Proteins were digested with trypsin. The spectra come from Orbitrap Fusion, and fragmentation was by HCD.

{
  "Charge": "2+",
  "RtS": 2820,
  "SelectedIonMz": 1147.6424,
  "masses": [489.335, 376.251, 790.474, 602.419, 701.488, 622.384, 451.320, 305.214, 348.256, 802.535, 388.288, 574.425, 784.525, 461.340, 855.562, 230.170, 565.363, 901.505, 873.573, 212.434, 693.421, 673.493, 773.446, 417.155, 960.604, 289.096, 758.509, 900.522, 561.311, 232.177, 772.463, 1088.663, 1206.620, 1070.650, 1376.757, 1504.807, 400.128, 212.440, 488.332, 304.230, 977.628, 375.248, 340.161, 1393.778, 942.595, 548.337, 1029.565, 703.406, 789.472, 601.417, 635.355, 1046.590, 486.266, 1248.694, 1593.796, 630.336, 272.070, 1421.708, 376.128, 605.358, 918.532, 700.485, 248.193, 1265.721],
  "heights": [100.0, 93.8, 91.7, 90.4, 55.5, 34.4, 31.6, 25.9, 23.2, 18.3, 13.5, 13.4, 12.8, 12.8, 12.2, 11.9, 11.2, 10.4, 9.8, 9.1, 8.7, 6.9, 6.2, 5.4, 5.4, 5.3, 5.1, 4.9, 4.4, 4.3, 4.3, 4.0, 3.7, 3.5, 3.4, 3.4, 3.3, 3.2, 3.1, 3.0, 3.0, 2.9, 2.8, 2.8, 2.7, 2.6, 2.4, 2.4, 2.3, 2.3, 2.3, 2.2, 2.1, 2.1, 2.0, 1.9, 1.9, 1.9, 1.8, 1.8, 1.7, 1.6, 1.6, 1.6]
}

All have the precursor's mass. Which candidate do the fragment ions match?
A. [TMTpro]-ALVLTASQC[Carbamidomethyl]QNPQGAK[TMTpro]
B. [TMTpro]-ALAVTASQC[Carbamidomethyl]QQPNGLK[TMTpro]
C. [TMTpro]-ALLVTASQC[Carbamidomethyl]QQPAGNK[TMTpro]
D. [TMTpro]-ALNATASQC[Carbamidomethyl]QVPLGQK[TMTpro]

Choice C, [TMTpro]-ALLVTASQC[Carbamidomethyl]QQPAGNK[TMTpro]. Totals of matched b and y ions: 15 for A, 3 for B, 21 for C and 3 for D.

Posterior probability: 0.99
Peak annotations: 451.32 is y1; 565.36 is y2; 622.38 is y3; 693.42 is y4; 790.47 is y5; 918.53 is y6; 1046.59 is y7; 1206.62 is y8; 1421.71 is y10; 1593.80 is y12; 376.25 is b1; 489.34 is b2; 602.42 is b3; 701.49 is b4; 802.54 is b5; 873.57 is b6; 960.60 is b7; 1088.66 is b8; 1248.69 is b9; 1376.76 is b10; 1504.81 is b11; 548.34 is y2-NH3; 605.36 is y3-NH3; 773.45 is y5-NH3; 901.51 is y6-NH3; 1029.57 is y7-NH3; 784.53 is b5-H2O; 855.56 is b6-H2O; 942.60 is b7-H2O; 1070.65 is b8-H2O; 348.26 is a1; 461.34 is a2; 574.43 is a3; 673.49 is a4; 289.10 is int. QC[Carbamidomethyl]; 340.16 is int. PAGN; 376.13 is int. SQC[Carbamidomethyl]; 417.16 is int. QC[Carbamidomethyl]Q; 305.21 is whole tag